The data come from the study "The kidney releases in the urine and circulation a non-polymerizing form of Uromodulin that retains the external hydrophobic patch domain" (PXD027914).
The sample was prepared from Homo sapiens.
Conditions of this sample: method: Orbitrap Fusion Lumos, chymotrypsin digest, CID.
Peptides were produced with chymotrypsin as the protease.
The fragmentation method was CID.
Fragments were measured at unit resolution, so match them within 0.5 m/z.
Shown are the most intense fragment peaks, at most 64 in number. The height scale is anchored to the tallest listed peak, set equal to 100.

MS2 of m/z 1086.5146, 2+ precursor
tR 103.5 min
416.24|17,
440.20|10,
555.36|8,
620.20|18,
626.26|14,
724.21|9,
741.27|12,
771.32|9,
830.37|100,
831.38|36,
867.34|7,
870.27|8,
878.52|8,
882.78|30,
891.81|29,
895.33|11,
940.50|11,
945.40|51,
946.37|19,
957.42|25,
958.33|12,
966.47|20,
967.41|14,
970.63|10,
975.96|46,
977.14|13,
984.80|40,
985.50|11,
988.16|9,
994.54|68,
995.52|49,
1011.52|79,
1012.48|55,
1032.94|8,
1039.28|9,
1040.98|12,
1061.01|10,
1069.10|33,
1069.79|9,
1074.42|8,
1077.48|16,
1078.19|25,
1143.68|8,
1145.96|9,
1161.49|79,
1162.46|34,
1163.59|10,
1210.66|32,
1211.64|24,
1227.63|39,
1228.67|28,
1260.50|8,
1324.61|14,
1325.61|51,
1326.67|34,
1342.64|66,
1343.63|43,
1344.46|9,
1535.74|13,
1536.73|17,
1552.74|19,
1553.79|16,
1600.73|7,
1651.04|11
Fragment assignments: 620.20 (y5) | 830.37 (y7 +PI) | 945.40 (y8 +D) | 1074.42 (y9 +E) | 1161.49 (y10 +S) | 1260.50 (y11 +V) | 1600.73 (y14 +ARL) | 1011.52 (b10) | 1227.63 (b12 +SE) | 1342.64 (b13 +D) | 1552.74 (b15 +PI) | 555.36 (b6-NH3) | 626.26 (b7-NH3) | 895.33 (b9-NH3) | 994.54 (b10-NH3) | 1324.61 (b13-H2O) | 1325.61 (b13-NH3) | 1535.74 (b15-NH3) | 771.32 (a8) | 1077.48 (precursor-H2O++) | 831.38 (y7 iso1) | 946.37 (y8 iso1) | 995.52 (b10-NH3 iso1) | 1012.48 (b10 iso1) | 1162.46 (y10 iso1) | 1228.67 (b12 iso1) | 1326.67 (b13-NH3 iso1) | 1343.63 (b13 iso1) | 1553.79 (b15 iso1)
ID: QLGSGEARLVSEDPINDGEW (0.90)
Mods: none
Mass error: +0.7 ppm
Share of listed intensity explained: 63%
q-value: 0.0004
Taxon: Homo sapiens
Precursor neutral mass: 2171.015 Da